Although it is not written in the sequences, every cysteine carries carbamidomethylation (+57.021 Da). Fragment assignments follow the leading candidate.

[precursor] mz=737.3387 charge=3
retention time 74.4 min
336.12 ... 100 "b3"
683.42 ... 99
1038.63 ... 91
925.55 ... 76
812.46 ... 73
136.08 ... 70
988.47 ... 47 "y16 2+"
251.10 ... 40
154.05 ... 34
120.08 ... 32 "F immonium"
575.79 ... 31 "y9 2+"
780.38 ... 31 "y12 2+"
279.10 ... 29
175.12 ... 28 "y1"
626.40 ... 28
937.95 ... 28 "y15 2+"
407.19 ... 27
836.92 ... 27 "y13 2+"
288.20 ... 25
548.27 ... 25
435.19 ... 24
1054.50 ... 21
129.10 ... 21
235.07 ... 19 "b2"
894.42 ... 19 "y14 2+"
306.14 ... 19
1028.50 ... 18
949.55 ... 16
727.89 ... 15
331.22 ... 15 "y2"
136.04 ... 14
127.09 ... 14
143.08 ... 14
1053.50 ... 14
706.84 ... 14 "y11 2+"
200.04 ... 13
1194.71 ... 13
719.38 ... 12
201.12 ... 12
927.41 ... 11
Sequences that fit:
  SM[Oxidation]TSDIFFDNFIICGDRR: 99%
Formula: C95H144N26O31S2
Calculated monoisotopic mass: 2208.9932 Da
Matched intensity: 31%
Backbone bonds with an ion: 9 of 17
Precursor neutral mass: 2208.994 Da
Termini: one end was not made by the enzyme
Order taken from the database: S1-M2, F8-D9, N10-D16

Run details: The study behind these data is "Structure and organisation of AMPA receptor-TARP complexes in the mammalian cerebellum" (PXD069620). Source species: Sus scrofa domesticus. Conditions of this sample: material: cerebellar synaptosome AMPA receptor complexes; treatment: GluA4 nanobody (Nb74) pull-down. Proteins were subjected to digestion with trypsin. The instrument was Q Exactive Plus, and the fragmentation method was HCD.